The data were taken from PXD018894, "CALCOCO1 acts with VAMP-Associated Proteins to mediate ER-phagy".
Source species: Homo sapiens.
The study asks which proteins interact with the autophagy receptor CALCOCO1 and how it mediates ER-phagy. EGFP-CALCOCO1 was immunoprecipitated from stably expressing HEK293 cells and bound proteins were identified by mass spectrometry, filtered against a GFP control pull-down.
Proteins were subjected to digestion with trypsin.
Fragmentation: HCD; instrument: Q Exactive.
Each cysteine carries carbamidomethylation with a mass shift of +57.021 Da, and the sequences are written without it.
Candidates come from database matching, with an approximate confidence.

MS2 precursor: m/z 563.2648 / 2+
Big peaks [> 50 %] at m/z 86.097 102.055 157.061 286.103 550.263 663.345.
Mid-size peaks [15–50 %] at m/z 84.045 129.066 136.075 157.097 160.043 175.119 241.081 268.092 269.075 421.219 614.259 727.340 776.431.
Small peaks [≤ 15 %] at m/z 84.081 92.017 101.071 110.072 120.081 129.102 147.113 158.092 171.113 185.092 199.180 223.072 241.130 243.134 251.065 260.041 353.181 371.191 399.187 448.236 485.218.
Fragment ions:
84.05: E-H2O immonium
86.10: L/I immonium
101.07: Q immonium
102.06: E immonium
129.07: a1
136.08: Y immonium
157.06: b1
158.09: y1-NH3
175.12: y1
243.13: int. EL
268.09: b2-H2O
269.08: b2-NH3
286.10: b2
371.19: a3
399.19: b3
421.22: y3-CH4SO
485.22: y3
550.26: y4-CH4SO
614.26: y4
663.35: y5-CH4SO
727.34: y5
776.43: y6-CH4SO
Peptide: (fo)-QELLEYM(ox)R
Probability correct: 85%
Could also be: none of these (prob. 15%)
Modified residues: formylation on the N-terminus and oxidation on M7 | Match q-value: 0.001